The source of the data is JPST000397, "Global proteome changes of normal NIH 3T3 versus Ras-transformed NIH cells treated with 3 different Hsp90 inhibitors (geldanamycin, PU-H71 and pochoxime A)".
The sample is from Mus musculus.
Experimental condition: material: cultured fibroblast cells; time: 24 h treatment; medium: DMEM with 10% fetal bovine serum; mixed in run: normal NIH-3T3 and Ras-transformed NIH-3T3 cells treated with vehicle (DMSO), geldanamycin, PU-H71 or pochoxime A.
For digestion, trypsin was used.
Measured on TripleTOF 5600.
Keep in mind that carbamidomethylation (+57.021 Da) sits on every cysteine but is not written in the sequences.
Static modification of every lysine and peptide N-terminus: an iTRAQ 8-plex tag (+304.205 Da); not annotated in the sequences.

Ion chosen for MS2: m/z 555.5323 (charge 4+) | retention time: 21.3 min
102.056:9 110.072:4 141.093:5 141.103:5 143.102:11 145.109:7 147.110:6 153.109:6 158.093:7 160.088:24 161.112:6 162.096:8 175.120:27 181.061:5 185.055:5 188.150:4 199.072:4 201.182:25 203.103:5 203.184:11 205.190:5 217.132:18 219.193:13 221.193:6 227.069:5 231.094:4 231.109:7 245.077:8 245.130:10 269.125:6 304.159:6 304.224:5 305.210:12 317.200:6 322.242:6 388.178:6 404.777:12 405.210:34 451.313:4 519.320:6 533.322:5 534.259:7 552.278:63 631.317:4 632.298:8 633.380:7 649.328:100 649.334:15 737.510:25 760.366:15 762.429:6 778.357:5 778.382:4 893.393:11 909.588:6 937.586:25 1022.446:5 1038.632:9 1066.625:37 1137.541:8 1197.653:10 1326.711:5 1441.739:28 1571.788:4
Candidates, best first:
1. KAEEMEDEPFTER: 0.99
PTMs: only the fixed ones; Chemical formula: C81[13C]14H151N23[15N]2O33S; Calculated mass: 2218.1037 Da; Explained intensity: 67%; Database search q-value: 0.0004; Taxon: Mus musculus
Fragment ions:
- 102.056: Imm-E
- 158.093: y1-NH3
- 175.120: y1
- 203.103: TE-CO internal
- 217.132: PF-CO internal
- 231.094: TE internal
- 245.077: ED internal
- 245.130: PF internal
- 304.159: y2
- 305.210: cleaved tag
- 388.178: y3-NH3
- 404.777: b2++
- 405.210: y3
- 534.259: y4-H2O
- 552.278: y4
- 631.317: y5-H2O
- 632.298: y5-NH3
- 649.328: y5
- 737.510: b1
- 760.366: y6-H2O
- 778.382: y6
- 893.393: y7
- 909.588: a3
- 937.586: b3
- 1022.446: y8
- 1038.632: a4
- 1066.625: b4
- 1197.653: b5
- 1326.711: b6
- 1441.739: b7